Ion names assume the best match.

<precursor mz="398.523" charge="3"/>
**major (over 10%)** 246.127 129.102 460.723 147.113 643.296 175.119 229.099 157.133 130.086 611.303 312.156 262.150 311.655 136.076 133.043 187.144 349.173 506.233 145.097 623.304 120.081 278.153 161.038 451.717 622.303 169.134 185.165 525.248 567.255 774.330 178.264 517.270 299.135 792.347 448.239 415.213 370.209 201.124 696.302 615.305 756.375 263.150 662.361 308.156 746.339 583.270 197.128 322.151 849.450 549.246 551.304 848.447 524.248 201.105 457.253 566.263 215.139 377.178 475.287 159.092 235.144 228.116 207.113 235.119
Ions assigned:
147.113 y1
278.153 y2
415.213 y3
460.723 y7^2
517.270 y8^2
129.102 y1-H2O
130.086 y1-NH3
451.717 y7-H2O^2
133.043 a1
246.127 a2
506.233 int(SFRD)
120.081 imm(F)
Best hit: C(cam)ISFRDHMK - 99%
PTMs: carbamidomethylation on C1
Molecular formula: C50H80N16O14S2
Theoretical neutral mass: 1192.5481 Da
Explained intensity: 32%
Cleavages seen: 5 of 8
Neutral mass: 1192.547 Da

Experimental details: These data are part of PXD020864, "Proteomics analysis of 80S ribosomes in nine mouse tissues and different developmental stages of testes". Sampled organism(s): Mus musculus. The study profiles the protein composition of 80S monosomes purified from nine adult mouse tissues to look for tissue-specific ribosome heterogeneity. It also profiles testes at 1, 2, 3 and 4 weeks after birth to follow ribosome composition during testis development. Sample conditions: material: kidney; time: adult; extract: 80S ribosome (monosome) proteins. The peptides come from proteins digested with trypsin. Instrument: Orbitrap Fusion Lumos (fragmentation by HCD).